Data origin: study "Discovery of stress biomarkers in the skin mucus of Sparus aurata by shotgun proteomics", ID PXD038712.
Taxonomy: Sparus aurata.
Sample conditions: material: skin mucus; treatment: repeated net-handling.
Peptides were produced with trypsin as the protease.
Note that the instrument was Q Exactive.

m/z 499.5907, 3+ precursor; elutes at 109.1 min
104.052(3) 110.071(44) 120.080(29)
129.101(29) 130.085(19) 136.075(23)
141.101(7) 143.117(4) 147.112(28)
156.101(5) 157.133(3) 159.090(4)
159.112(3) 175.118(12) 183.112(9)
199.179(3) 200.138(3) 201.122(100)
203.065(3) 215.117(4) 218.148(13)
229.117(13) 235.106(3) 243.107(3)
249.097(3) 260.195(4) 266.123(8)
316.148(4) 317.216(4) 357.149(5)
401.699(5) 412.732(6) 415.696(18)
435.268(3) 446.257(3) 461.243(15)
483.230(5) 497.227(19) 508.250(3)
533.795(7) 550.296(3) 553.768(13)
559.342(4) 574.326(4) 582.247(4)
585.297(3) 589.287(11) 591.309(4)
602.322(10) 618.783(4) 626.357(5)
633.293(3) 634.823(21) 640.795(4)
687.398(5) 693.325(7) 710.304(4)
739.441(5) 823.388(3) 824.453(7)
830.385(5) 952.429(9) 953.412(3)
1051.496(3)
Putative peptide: DLSDLEHQLEVAK
Probability correct: 99%
Elemental formula: C64H105N17O24
Calculated mass: 1495.7518 Da
Matched intensity: 57%
Cleavages seen: 11 of 12
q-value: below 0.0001
Protein: Golgin A4 (GOLGA4, A0A671YR02)
Protein positions: 875-887
Precursor neutral mass: 1495.750 Da
Interpreted peaks: Imm-H (110.071); y(1)-H2O (129.101); y(1)-NH3 (130.085); y(1) (147.112); y(3) 2+ (159.112); y(2)-H2O (200.138); a(2) (201.122); internal SD (203.065); y(4)-NH3 2+ (215.117); y(2) (218.148); b(2) (229.117); internal HQ (266.123); b(3) (316.148); y(3) (317.216); y(7) 2+ (412.732); y(4) (446.257); y(12) 3+ (461.243); internal LEHQ (508.250); y(9) 2+ (533.795); y(5) (559.342); y(10) 2+ (591.309); y(11) 2+ (634.823); y(6) (687.398); y(7) (824.453); b(9) (1051.496)